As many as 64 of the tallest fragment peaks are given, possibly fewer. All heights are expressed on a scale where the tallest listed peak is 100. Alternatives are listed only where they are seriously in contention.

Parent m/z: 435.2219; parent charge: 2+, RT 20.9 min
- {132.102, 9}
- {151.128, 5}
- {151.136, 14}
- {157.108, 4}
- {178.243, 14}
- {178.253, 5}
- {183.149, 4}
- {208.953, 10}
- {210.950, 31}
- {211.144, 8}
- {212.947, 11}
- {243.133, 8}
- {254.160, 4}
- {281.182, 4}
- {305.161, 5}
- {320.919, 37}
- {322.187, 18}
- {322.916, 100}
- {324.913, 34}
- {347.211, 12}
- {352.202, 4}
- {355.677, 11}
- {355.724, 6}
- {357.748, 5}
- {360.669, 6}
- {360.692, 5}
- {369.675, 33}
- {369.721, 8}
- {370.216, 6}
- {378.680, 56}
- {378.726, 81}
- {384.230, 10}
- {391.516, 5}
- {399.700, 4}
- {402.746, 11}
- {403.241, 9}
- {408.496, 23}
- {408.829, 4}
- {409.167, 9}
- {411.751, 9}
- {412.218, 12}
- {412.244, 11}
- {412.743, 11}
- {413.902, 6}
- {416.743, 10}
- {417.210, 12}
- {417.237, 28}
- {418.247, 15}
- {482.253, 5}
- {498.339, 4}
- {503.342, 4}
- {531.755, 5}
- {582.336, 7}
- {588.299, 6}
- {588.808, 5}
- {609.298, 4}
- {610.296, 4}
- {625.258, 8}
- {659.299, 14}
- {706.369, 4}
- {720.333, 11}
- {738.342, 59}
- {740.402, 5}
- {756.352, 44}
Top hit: IPSHSSEL (confidence 90%)
Theoretical neutral mass: 868.4290 Da
Error: +0.2 ppm
Intensity explained: 28%
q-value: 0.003
Source protein: RPA-interacting protein (RPAIN, Q86UA6)
Residues: 160-167
Precursor neutral mass: 868.429 Da
Order not fixed by the main ion series: S3-S6
Explained peaks:
738.34 b7
378.68 y7++
756.35 y7
369.68 b7++
659.30 y6
720.33 b7-H2O
132.10 y1
243.13 y2-H2O
211.14 b2
625.26 int. PSHSSE
360.67 b7-H2O++
183.15 a2
609.30 b6

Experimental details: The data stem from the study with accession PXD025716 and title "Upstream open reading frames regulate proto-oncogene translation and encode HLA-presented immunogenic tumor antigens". The sample is from Homo sapiens. Conditions of this sample: material: CD34-enriched hematopoietic progenitor cells from mobilized blood; clinical group: benign (no hematological malignancy); extract: HLA class I peptides (W6/32 immunoaffinity); method: nano-LC-MS/MS, Orbitrap Fusion Lumos, CID, positive. There was no protease digestion in this experiment. For these spectra the fragmentation method was CID.